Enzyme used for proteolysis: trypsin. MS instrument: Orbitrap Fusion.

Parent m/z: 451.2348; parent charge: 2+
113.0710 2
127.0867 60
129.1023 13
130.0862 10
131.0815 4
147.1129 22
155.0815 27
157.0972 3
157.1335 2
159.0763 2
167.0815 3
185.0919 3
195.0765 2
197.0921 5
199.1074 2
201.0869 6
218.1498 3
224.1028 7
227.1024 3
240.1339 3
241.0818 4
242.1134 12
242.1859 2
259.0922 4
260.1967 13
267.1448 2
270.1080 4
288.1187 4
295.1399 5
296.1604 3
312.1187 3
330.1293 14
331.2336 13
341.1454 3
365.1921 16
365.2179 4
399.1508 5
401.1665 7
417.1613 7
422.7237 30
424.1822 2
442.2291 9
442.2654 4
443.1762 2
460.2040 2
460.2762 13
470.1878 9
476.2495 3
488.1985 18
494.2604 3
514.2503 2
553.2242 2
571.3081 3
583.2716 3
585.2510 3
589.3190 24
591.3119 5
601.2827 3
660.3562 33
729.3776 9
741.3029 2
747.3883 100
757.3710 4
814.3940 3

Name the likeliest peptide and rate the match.
GPSAEEAIK
Probability: 99%

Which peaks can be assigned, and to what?
a2: 127.0867
y1-H2O: 129.1023
y1-NH3: 130.0862
internal SA-CO: 131.0815
y1: 147.1129
b2: 155.0815
internal PS-CO: 157.0972
internal SA: 159.0763
internal PS-H2O: 167.0815
internal PS: 185.0919
internal AE: 201.0869
b3-H2O: 224.1028
internal EE-H2O: 241.0818
b3: 242.1134
y2-H2O: 242.1859
internal EE: 259.0922
y2: 260.1967
internal SAE-H2O: 270.1080
internal SAE: 288.1187
b4-H2O: 295.1399
internal AEE-H2O: 312.1187
internal AEE: 330.1293
y3: 331.2336
y7-H2O++: 365.1921
internal AEEA: 401.1665
internal SAEE: 417.1613
y8++: 422.7237
b5-H2O: 424.1822
parent-H2O++: 442.2291
y4-H2O: 442.2654
y4: 460.2762
b6-H2O: 553.2242
y5-H2O: 571.3081
internal PSAEEA: 585.2510
y5: 589.3190
y6: 660.3562
y7-H2O: 729.3776
y7: 747.3883